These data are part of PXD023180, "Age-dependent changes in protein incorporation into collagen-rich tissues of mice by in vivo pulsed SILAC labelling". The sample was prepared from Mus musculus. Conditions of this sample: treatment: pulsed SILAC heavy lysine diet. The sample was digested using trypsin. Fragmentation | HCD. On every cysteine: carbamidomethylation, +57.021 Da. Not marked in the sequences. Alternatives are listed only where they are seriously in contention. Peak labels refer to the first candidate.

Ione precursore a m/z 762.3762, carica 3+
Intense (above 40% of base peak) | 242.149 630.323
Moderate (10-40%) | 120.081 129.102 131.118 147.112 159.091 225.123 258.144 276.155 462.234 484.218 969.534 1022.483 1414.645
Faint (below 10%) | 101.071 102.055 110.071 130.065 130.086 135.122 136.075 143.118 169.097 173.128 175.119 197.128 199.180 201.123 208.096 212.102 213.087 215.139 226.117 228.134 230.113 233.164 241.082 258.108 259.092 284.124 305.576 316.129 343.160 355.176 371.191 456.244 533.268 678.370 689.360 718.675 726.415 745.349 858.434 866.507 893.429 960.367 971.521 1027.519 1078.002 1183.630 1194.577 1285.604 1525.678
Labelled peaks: 147.112 [y1 +K] | 276.155 [y2 +E] | 462.234 [y3 +W] | 533.268 [y4 +A] | 630.323 [y5 +P] | 745.349 [y6 +D] | 858.434 [y7 +L] | 971.521 [y8 +L] | 678.370 [y11++ +RDL] | 1022.483 [y16++] | 242.149 [b2 +IQ] | 371.191 [b3 +E] | 129.102 [y1-H2O] | 130.086 [y1-NH3] | 258.144 [y2-H2O] | 1078.002 [y17-NH3++] | 225.123 [b2-NH3] | 169.097 [internal PA] | 213.087 [internal DP] | 230.113 [internal QE-CO] | 241.082 [internal EE-H2O] | 258.108 [internal QE] | 259.092 [internal EE] | 284.124 [internal DPA] | 316.129 [internal EW] | 355.176 [internal PAW] | 484.218 [internal PAWE] | 101.071 [imm Q] | 102.055 [imm E] | 159.091 [imm W]
Putative IDs:
1. IQEEEWDRDLLLDPAWEK	confident
Elemental formula: C103H153N25O34; Theoretical neutral mass: 2284.1012 Da; Error: +2.4 ppm; Explained intensity: 60%; Backbone bonds with an ion: 11 of 17; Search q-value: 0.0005; Taxon: Mus musculus; Peptide ends: one end was not made by the enzyme; Stretches of unproven order: I1-Q2, E4-D7, R8-L10